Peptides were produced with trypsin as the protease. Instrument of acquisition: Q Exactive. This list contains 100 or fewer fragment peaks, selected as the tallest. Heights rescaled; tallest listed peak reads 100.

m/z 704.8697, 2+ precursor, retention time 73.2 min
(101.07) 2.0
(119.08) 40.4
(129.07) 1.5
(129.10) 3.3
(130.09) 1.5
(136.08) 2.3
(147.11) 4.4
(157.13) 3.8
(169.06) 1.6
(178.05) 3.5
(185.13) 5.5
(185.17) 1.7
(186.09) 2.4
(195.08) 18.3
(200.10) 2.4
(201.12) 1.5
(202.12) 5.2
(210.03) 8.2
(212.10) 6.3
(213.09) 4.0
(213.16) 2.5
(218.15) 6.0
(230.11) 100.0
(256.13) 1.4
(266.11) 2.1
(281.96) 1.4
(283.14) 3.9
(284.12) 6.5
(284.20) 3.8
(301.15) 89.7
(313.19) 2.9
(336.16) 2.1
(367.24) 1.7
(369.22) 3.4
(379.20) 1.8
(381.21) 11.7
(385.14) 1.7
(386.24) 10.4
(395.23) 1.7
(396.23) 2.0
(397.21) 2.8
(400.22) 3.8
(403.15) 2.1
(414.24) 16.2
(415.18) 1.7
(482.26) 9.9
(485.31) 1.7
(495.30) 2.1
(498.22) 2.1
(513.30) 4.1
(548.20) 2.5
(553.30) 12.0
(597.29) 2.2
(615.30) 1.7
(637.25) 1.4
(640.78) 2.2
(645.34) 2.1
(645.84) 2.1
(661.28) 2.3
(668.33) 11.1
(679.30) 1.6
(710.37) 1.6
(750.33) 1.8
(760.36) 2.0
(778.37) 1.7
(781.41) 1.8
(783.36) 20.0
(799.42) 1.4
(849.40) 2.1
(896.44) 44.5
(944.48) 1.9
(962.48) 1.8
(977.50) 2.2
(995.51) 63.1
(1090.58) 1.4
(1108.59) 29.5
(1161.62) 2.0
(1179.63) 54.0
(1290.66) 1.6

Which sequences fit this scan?
TQAIVLDDATYAK
Confidence: 99%

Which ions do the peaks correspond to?
m/z 147.11: y1
m/z 218.15: y2
m/z 381.21: y3
m/z 482.26: y4
m/z 553.30: y5
m/z 668.33: y6
m/z 783.36: y7
m/z 896.44: y8
m/z 995.51: y9
m/z 1108.59: y10
m/z 1179.63: y11
m/z 230.11: b2
m/z 301.15: b3
m/z 414.24: b4
m/z 513.30: b5
m/z 129.10: y1-H2O
m/z 130.09: y1-NH3
m/z 201.12: y2-NH3
m/z 977.50: y9-H2O
m/z 1090.58: y10-H2O
m/z 1161.62: y11-H2O
m/z 1290.66: y12-NH3
m/z 645.34: y12-H2O^2
m/z 212.10: b2-H2O
m/z 213.09: b2-NH3
m/z 283.14: b3-H2O
m/z 284.12: b3-NH3
m/z 396.23: b4-H2O
m/z 397.21: b4-NH3
m/z 495.30: b5-H2O
m/z 202.12: a2
m/z 386.24: a4
m/z 485.31: a5
m/z 157.13: int. AI-CO
m/z 185.13: int. AI
m/z 185.17: int. IV-CO
m/z 200.10: int. QA
m/z 213.16: int. IV
m/z 284.20: int. AIV
m/z 313.19: int. QAI
m/z 336.16: int. ATY
m/z 403.15: int. DDAT
m/z 415.18: int. LDDA
m/z 101.07: Q immonium
m/z 136.08: Y immonium
m/z 645.84: y12-H2O^2+i

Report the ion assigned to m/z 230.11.
The signal at m/z 230.11 is annotated b2: the first 2 residues (TQ), charge 1+.

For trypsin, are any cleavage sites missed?
No, none.

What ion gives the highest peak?
Peak at m/z 230.11, assigned b2: the first 2 residues (TQ), charge 1+.